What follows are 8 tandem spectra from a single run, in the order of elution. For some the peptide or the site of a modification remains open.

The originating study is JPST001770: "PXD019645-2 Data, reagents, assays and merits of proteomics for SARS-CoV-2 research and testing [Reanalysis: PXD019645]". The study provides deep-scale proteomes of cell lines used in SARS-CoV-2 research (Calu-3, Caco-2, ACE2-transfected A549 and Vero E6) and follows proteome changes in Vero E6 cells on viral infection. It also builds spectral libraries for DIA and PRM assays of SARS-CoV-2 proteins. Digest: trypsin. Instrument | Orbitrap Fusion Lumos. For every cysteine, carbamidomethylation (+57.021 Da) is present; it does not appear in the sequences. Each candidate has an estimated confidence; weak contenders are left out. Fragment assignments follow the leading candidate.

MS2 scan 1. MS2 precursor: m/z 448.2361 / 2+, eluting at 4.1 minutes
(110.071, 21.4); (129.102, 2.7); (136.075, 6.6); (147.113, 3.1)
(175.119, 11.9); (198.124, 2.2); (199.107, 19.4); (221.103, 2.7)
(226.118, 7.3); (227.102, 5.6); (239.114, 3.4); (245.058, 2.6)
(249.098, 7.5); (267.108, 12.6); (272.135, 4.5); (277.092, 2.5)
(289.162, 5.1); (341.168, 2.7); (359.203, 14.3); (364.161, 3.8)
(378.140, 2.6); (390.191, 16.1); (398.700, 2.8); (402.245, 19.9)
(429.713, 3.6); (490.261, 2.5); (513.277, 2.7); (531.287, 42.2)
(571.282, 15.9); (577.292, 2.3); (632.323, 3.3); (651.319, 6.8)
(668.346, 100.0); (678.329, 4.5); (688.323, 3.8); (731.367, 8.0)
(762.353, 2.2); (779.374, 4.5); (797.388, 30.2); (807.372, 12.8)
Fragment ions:
ion	m/z
y1	175.12
y3	359.20
y5	571.28
y7 2+	398.70
y6-H2O 2+	341.17
y7-NH3	779.37
y7-NH3 2+	390.19
Best hit: VPQPDPSR
Estimated probability: 80%
Alternative assignments: VQPPDPSR - 15%
The peaks leave doubt about the order of one residue pair.
Measured neutral mass: 894.458 Da

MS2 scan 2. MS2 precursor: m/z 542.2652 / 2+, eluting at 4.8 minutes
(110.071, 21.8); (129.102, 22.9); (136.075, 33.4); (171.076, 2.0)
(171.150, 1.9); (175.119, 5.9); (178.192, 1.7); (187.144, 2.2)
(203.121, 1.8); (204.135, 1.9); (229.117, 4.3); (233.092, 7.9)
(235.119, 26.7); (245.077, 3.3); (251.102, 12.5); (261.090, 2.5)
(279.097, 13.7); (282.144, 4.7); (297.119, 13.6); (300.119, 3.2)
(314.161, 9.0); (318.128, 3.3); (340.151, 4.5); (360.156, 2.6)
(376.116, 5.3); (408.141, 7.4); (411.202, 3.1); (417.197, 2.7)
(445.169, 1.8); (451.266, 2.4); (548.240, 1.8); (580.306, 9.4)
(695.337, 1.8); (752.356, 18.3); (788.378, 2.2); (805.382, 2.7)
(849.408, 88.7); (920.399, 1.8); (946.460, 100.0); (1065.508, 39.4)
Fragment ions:
ion	m/z
y1	175.12
y3	451.27
y4	580.31
y5	695.34
y6	752.36
y7	849.41
y8	946.46
b2	235.12
y4-NH3 2+	282.14
b3-H2O	314.16
internal DE	245.08
imm. H	110.07
imm. Y	136.08
Best hit: HPPGDEIYR
Estimated probability: 99%
Measured neutral mass: 1082.516 Da; Stretches of unproven order: I7-Y8

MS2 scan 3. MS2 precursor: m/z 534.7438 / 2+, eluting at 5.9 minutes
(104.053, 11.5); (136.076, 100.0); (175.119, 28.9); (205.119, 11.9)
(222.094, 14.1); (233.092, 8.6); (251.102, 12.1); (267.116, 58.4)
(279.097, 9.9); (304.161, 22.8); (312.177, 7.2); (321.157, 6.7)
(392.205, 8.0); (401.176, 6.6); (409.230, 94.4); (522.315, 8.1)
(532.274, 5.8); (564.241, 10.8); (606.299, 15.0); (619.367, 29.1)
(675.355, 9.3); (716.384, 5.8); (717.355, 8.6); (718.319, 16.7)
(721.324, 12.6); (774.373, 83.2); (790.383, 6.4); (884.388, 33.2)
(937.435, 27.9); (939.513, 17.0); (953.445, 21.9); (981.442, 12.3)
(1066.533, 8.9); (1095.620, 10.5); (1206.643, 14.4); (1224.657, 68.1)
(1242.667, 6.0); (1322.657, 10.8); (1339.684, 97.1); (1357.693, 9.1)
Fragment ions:
ion	m/z
y1	175.12
y2	304.16
y4	532.27
y6	717.36
y7	774.37
y8	937.44
y3-H2O	401.18
a2	267.12
imm. M	104.05
imm. Y	136.08
Best hit: MYGGQIDER
Estimated probability: 99%
Measured neutral mass: 1067.473 Da; Stretches of unproven order: G4-Q5, I6-D7

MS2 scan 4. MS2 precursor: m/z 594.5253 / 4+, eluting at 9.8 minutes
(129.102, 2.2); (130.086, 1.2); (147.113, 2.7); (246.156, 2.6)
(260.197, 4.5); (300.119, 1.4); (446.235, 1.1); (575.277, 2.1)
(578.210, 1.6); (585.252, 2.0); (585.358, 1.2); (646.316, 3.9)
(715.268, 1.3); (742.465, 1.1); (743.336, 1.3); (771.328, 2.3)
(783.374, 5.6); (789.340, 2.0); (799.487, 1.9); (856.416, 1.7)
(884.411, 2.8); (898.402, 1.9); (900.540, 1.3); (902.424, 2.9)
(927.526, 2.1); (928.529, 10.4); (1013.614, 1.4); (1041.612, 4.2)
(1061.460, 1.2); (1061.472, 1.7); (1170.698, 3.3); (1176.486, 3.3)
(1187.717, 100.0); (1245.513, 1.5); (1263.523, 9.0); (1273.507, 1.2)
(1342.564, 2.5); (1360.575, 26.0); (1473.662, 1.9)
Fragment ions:
ion	m/z
y2	246.16
y4	446.24
y5	575.28
y6	646.32
y7	783.37
y8	898.40
y9	1061.46
y10	1176.49
y11	1263.52
y12	1360.58
y13	1473.66
b6	789.34
b7	902.42
y11-H2O	1245.51
y12-H2O	1342.56
b5-H2O	585.25
b6-H2O	771.33
b7-H2O	884.41
internal PSD	300.12
internal PSDYD	578.21
internal PSDYDH	715.27
Best hit: EETKDWILPSDYDHAEAEAR
Estimated probability: 99%
Measured neutral mass: 2374.072 Da; Stretches of unproven order: E1-W6, A17-E18, A19-R20

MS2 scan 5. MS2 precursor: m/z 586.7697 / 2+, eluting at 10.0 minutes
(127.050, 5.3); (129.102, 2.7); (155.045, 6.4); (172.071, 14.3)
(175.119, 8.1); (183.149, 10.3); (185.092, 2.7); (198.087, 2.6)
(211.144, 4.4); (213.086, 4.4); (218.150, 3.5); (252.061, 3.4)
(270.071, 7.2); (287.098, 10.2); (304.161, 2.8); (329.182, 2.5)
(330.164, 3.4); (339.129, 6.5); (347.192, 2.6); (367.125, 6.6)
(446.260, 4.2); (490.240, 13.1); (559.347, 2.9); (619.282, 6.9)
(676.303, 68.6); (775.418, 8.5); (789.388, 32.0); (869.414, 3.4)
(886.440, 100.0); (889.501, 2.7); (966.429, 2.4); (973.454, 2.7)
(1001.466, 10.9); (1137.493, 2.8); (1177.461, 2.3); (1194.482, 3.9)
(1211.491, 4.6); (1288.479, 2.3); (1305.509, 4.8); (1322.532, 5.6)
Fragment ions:
ion	m/z
y1	175.12
y2	304.16
y3	490.24
y4	619.28
y5	676.30
y6	789.39
y7	886.44
y8	1001.47
b2	172.07
b3	287.10
y7-NH3	869.41
b2-NH3	155.05
b3-NH3	270.07
b4-NH3	367.13
internal PL-CO	183.15
internal DP-CO	185.09
internal PL	211.14
internal DP	213.09
Best hit: GNDPLGEWER
Estimated probability: 99%
Measured neutral mass: 1171.525 Da; Stretches of unproven order: G1-N2

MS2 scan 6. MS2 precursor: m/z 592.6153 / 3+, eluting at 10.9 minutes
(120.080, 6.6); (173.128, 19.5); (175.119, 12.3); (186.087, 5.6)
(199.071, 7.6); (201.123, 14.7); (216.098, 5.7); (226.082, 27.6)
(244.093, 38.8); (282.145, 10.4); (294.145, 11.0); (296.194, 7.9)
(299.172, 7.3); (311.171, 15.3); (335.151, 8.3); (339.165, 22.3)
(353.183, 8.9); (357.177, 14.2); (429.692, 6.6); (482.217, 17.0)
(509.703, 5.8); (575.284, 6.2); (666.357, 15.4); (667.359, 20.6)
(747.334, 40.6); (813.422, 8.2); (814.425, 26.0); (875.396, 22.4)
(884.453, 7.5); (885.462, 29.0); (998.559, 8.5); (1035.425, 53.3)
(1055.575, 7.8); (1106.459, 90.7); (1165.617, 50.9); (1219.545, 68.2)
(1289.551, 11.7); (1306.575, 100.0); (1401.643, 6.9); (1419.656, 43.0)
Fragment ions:
ion	m/z
y1	175.12
y2	335.15
y3	482.22
y5	747.33
y6	875.40
y7	1035.43
y8	1106.46
y9	1219.55
y10	1306.58
y11	1419.66
b2	244.09
b3	357.18
y7-NH3 2+	509.70
y10-NH3	1289.55
y11-H2O	1401.64
b2-H2O	226.08
b3-H2O	339.17
a2	216.10
internal LS-CO	173.13
internal LS	201.12
imm. F	120.08
Best hit: ENLLSLACQHQFCR
Estimated probability: 99%
Measured neutral mass: 1774.824 Da; Stretches of unproven order: E1-N2, H10-Q11

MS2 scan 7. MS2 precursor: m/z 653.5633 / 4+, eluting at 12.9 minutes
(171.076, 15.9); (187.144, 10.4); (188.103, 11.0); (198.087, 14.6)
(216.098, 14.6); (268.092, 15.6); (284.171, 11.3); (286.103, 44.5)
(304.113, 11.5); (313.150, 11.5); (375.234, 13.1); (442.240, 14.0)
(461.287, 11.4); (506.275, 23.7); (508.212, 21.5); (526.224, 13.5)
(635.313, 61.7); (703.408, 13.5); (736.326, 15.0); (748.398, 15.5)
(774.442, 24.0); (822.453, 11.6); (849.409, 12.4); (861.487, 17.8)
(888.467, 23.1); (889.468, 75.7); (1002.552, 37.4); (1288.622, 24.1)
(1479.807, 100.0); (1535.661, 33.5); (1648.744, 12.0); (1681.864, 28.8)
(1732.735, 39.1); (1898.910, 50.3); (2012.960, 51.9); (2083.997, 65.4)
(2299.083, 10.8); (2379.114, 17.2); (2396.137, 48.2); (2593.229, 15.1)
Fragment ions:
ion	m/z
y3	375.23
y4	506.28
y5	635.31
y6	748.40
y7	861.49
y12	1479.81
y14	1681.86
y16	1898.91
y17	2012.96
y18	2084.00
y20	2299.08
y21	2396.14
b2	216.10
b3	313.15
y21-NH3	2379.11
b2-H2O	198.09
b16-H2O	1732.74
a2	188.10
Best hit: QSPSQANGCSDHRPIDILEMLSR
Estimated probability: 99%
Measured neutral mass: 2610.224 Da; Stretches of unproven order: Q1-S2, S4-Q5, G8-C9, S10-D11, H12-D16, L21-R23

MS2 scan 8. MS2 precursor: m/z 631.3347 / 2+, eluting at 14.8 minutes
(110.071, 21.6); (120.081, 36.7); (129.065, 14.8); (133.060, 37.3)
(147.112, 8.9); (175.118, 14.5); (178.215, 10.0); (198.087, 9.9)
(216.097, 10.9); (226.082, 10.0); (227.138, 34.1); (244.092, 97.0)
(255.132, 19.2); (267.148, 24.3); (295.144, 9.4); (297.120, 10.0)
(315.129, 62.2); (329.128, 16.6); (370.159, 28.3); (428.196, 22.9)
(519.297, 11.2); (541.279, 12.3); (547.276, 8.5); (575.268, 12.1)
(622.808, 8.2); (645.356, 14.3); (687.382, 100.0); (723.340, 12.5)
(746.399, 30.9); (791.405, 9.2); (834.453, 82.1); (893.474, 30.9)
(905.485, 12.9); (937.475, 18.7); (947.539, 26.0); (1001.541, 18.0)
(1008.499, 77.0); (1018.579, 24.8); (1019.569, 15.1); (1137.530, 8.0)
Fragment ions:
ion	m/z
y1	147.11
y7	834.45
y8	905.49
y9	1018.58
b2	244.09
y9-NH3	1001.54
b2-H2O	226.08
a2	216.10
Best hit: QDLAKETESLK
Estimated probability: 90%
Measured neutral mass: 1260.655 Da; Stretches of unproven order: Q1-D2, K5-L10